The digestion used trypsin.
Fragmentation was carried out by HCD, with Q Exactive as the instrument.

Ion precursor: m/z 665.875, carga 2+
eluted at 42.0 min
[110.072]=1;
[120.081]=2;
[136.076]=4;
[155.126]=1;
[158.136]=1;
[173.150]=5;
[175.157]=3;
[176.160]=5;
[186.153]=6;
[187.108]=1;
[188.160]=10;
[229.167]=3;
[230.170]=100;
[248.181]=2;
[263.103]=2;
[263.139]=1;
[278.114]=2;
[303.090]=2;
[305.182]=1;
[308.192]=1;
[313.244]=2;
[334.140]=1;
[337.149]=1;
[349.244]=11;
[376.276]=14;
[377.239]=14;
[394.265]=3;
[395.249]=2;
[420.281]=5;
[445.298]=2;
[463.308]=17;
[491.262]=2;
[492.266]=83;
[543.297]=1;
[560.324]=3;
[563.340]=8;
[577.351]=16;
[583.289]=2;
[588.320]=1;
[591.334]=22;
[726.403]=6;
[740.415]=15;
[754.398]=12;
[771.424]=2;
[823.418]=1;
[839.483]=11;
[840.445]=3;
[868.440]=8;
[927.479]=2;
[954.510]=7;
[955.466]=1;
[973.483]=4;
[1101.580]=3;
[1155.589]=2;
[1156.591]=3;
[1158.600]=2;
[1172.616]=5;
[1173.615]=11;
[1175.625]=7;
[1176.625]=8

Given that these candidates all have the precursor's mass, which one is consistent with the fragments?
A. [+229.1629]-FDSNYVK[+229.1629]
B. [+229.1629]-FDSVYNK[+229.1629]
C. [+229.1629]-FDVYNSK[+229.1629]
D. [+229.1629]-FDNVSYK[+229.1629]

Option C: [+229.1629]-FDVYNSK[+229.1629]. Count the b and y ions that match: 6 for A, 6 for B, 12 for C and 6 for D.

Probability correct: 0.99
Matched peaks:
120.081: immonium F
136.076: immonium Y
230.170: cleaved tag
263.139: int(VY)
278.114: int(YN)
349.244: a1
376.276: y1
377.239: b1
445.298: y2-H2O
463.308: y2
492.266: b2
560.324: y3-NH3
563.340: a3
577.351: y3
591.334: b3
726.403: a4
740.415: y4
754.398: b4
839.483: y5
840.445: a5
868.440: b5
927.479: a6
954.510: y6
955.466: b6